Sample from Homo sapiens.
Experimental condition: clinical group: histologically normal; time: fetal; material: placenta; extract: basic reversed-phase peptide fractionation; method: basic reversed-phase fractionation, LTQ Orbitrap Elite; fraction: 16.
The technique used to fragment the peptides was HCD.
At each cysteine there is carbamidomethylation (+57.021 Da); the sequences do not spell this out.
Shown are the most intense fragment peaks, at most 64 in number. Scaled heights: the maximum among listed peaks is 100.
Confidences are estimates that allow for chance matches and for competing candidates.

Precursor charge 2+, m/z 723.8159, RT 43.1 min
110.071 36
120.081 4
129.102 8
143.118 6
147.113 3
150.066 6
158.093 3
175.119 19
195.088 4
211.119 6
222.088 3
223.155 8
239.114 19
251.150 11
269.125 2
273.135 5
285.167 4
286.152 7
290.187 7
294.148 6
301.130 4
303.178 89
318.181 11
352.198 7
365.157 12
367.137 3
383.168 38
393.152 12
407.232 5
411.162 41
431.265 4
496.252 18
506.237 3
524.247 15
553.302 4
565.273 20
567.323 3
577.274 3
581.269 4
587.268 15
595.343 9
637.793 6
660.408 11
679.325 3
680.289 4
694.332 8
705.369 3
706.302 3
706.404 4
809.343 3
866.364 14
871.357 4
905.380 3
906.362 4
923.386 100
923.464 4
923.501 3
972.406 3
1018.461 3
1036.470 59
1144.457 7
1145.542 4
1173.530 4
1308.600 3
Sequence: GDTHLGGEDFDQR
Confidence: 0.99
Chemical formula: C59H87N19O24 | Theoretical neutral mass: 1445.6171 Da | Precursor mass error: +0.1 ppm | Share of listed intensity explained: 78% | Protein: Endoplasmic reticulum chaperone BiP (HSPA5, P11021) | Protein positions: 249-261 | Protein's organism: Homo sapiens
Annotation:
| m/z | ion |
|---|---|
| 923.39 | y(8) |
| 303.18 | y(2) |
| 1036.47 | y(9) |
| 411.16 | b(4) |
| 383.17 | a(4) |
| 110.07 | immonium H |
| 565.27 | y(4) |
| 175.12 | y(1) |
| 239.11 | internal-TH |
| 496.25 | a(5) |
| 524.25 | b(5) |
| 587.27 | y(10)++ |
| 866.36 | y(7) |
| 393.15 | b(4)-H2O |
| 251.15 | internal-HL |
| 223.16 | internal-HL-CO |
| 286.15 | y(2)-NH3 |
| 352.20 | internal-THL |
| 1144.46 | b(11) |
| 211.12 | internal-TH-CO |
| 637.79 | y(11)++ |
| 1173.53 | y(10) |
| 581.27 | b(6) |
| 120.08 | immonium F |
| 906.36 | y(8)-NH3 |
| 285.17 | y(2)-H2O |
| 158.09 | y(1)-NH3 |
| 905.38 | y(8)-H2O |
| 1018.46 | y(9)-H2O |
| 506.24 | b(5)-H2O |
| 809.34 | y(6) |